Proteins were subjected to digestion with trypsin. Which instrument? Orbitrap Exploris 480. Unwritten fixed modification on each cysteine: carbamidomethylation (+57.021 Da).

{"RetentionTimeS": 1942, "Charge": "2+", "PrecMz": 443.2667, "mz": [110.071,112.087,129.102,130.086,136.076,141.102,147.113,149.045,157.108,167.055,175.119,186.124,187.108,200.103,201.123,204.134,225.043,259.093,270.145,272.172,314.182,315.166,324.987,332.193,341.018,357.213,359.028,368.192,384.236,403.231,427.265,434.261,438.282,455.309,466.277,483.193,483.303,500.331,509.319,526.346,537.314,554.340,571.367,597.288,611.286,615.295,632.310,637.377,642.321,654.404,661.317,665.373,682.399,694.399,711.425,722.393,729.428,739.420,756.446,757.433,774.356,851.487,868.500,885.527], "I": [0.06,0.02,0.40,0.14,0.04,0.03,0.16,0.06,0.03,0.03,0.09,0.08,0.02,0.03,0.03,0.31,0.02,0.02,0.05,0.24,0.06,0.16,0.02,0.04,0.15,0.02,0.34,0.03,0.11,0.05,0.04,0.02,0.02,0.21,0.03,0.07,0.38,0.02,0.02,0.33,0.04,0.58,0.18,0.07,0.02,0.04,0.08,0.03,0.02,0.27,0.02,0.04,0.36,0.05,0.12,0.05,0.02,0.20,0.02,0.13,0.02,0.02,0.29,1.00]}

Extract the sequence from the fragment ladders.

Precursor m/z = 443.2667, charge = 2+, neutral mass = 884.519 Da.

y ladder, read from the C-terminal end, beginning with water plus a proton (19.018):
y1 147.113: +128.095 = K
y2 204.134: +57.021 = G
y3 332.193: +128.059 = Q
y4 403.231: +71.038 = A
y? 729.428: +326.197 = a stretch of undetermined residues
End of the y ladder to MH+: 156.10 = R

b series, reading in from the N-terminus, initial value a proton (1.007):
b? 384.236: +383.229 = a stretch of undetermined residues
b? 483.303: +99.067 = V
b? 554.340: +71.037 = A
b? 682.399: +128.059 = Q
b? 739.420: +57.021 = G
Gap from the last b ion to MH+ - H2O: 128.10 = K

Joining the ladders at b 384.236 and y 729.428: 227.13 = a mass that would fit A + R, or L/I + N, or Q + V

These singly charged ions give only part of the sequence: R[227.13]VAQGK.

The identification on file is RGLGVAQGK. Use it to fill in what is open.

Gap 227.13 -> GLG (227.127)
Peptide mass: 884.519 Da (calculated).

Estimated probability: 99%
Annotation:
- imm R-NH3, 112.09
- y1-H2O, 129.10
- y1-NH3, 130.09
- y1, 147.11
- y2-H2O, 186.12
- y2-NH3, 187.11
- y2, 204.13
- y3-H2O, 314.18
- y3-NH3, 315.17
- y3, 332.19
- b4, 384.24
- y4, 403.23
- precursor-H2O(2+), 434.26
- a5, 455.31
- b5-NH3, 466.28
- b5, 483.30
- a6, 526.35
- b6-NH3, 537.31
- b6, 554.34
- a7, 654.40
- b7-NH3, 665.37
- b7, 682.40
- a8, 711.43
- b8-NH3, 722.39
- y8, 729.43
- b8, 739.42
- precursor, 885.53